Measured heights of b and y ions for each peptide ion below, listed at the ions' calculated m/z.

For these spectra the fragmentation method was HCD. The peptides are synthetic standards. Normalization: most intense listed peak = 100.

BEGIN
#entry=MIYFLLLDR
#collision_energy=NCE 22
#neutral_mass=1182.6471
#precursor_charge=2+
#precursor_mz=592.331
m/z        intensidad asignación
175.119    3          y1
245.132    55         b2
290.146    8          y2
403.230    15         y3
408.195    16         b3
470.269    13         y7++
516.314    24         y4
526.811    2          y8++
555.264    9          b4
629.398    24         y5
668.348    8          b5
776.466    31         y6
781.432    5          b6
894.516    2          b7
939.530    100        y7
1052.614   7          y8
END

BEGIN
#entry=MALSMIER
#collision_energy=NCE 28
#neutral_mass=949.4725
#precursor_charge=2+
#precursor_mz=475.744
m/z        intensidad asignación
175.119    10         y1
203.085    66         b2
304.162    3          y2
316.169    12         b3
374.705    7          y6++
417.246    12         y3
548.286    26         y4
635.318    96         y5
748.402    100        y6
819.439    60         y7
END

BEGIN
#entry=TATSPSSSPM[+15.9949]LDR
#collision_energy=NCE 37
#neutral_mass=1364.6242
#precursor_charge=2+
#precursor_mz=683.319
m/z        intensidad asignación
173.092    100        b2
175.119    40         y1
274.140    23         b3
290.146    7          y2
361.172    3          b4
367.679    2          y6++
403.230    8          y3
458.225    1          b5
503.237    45         y9++
546.753    4          y10++
550.265    3          y4
647.318    39         y5
734.350    21         y6
821.382    35         y7
908.414    46         y8
1005.467   75         y9
1092.499   15         y10
1193.547   6          y11
END

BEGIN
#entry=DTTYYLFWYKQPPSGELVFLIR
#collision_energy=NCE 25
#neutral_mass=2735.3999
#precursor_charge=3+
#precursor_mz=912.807
m/z        intensidad asignación
175.119    2          y1
217.082    2          b2
288.203    1          y2
318.130    3          b3
401.287    2          y3
481.193    4          b4
548.355    4          y4
565.832    4          y10++
614.358    100        y11++
644.256    5          b5
647.424    3          y5
678.388    1          y12++
742.435    11         y13++
755.356    1          b11++
757.340    5          b6
760.508    3          y6
803.882    2          b12++
823.967    14         y14++
852.409    1          b13++
889.551    1          y7
904.409    6          b7
917.007    17         y15++
946.572    4          y8
990.541    19         y16++
1033.604   4          y9
1047.083   12         y17++
1090.488   4          b8
1128.614   16         y18++
1130.657   16         y10
1210.146   4          y19++
1227.710   27         y11
1253.551   4          b9
1260.670   3          y20++
1355.768   3          y12
1381.646   2          b10
1509.705   20         b11
END

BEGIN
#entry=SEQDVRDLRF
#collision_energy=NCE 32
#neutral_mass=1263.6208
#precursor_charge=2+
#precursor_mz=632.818
m/z        intensidad asignación
166.086    4          y1
217.082    9          b2
322.187    3          y2
345.140    3          b3
353.703    2          y5++
403.238    55         y6++
435.271    98         y3
460.167    5          b4
460.751    3          y7++
524.780    15         y8++
550.278    18         b9++
589.302    1          y9++
715.337    4          b6
805.468    1          y6
830.364    100        b7
920.495    1          y7
943.448    3          b8
END

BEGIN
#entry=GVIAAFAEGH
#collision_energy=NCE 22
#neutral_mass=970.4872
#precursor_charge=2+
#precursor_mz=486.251
m/z        intensidad asignación
156.077    4          y1
157.097    15         b2
213.098    7          y2
270.181    40         b3
316.145    2          y6++
341.218    24         b4
342.141    8          y3
351.664    1          y7++
408.206    54         y8++
412.255    17         b5
413.178    20         y4
457.740    1          y9++
559.324    5          b6
560.246    51         y5
630.361    2          b7
631.283    80         y6
702.321    100        y7
759.404    1          b8
815.405    35         y8
END

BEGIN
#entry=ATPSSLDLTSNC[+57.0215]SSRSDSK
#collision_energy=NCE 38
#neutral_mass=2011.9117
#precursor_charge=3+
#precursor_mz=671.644
m/z        intensidad asignación
147.113    62         y1
173.092    39         b2
234.145    100        y2
270.145    24         b3
592.305    15         y5
614.765    20         y11++
679.337    23         y6
728.820    27         y13++
766.369    49         y7
785.362    16         y14++
828.878    30         y15++
872.394    32         y16++
926.400    54         y8
1040.443   26         y9
1127.475   90         y10
1228.522   97         y11
1341.606   27         y12
1456.633   22         y13
END

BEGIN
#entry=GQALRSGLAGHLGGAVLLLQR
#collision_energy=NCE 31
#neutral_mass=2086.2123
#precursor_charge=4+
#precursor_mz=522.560
m/z        intensidad asignación
175.119    29         y1
186.087    11         b2
208.634    4          y3++
265.176    4          y4++
303.178    22         y2
416.262    78         y3
520.299    3          b17+++
524.786    23         b11++
529.346    73         y4
581.328    28         b12++
609.839    9          b13++
634.718    8          y19+++
638.349    40         b14++
642.430    22         y5
670.363    10         b7
673.868    100        b15++
723.402    56         b16++
779.944    15         b17++
911.506    5          b10
926.578    22         y9
END

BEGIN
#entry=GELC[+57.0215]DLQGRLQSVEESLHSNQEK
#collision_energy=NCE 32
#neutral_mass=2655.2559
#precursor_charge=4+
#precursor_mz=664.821
m/z        intensidad asignación
147.113    25         y1
187.071    71         b2
276.155    5          y2
300.155    16         b3
371.678    18         y6++
428.220    5          y7++
471.736    12         y8++
518.257    14         y4
536.257    6          y9++
595.303    8          y15+++
600.778    15         y10++
605.289    37         y5
614.310    35         y16+++
650.312    13         y11++
656.996    40         y17+++
693.828    16         y12++
694.691    47         y18+++
733.033    79         y19+++
742.348    52         y6
786.377    100        y20+++
824.071    28         y21+++
855.432    17         y7
920.961    21         y16++
942.464    20         y8
984.990    13         y17++
1041.532   13         y18++
1071.506   15         y9
1099.046   14         y19++
1200.549   20         y10
END

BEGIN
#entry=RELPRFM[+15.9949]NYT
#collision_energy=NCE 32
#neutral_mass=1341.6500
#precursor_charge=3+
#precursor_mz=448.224
m/z        intensidad asignación
120.066    44         y1
283.129    3          y2
286.151    14         b2
326.698    17         b5++
399.235    11         b3
400.232    18         b6++
473.750    25         b7++
530.771    100        b8++
612.303    6          b9++
END

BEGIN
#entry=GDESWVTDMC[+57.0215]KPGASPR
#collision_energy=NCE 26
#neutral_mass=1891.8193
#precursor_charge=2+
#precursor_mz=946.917
m/z        intensidad asignación
175.119    3          y1
272.172    10         y2
359.204    12         y3
389.130    4          b4
575.210    16         b5
584.315    100        y6
610.282    9          y11++
659.816    18         y12++
674.278    18         b6
712.410    13         y7
752.855    34         y13++
775.326    9          b7
796.371    28         y14++
860.893    73         y15++
890.353    16         b8
1003.481   38         y9
1021.393   11         b9
1118.508   29         y10
1181.424   8          b10
1219.556   74         y11
1309.519   13         b11
1318.624   35         y12
1504.703   3          y13
1534.630   4          b14
END

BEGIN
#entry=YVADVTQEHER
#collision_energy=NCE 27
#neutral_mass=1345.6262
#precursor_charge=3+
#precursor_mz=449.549
m/z        intensidad asignación
175.119    10         y1
263.139    20         b2
304.162    7          y2
349.664    2          y5++
400.188    23         y6++
441.220    19         y3
449.723    30         y7++
507.236    19         y8++
542.755    100        y9++
570.263    20         y4
592.289    14         y10++
698.322    25         y5
799.369    39         y6
898.438    8          y7
1013.465   6          y8
END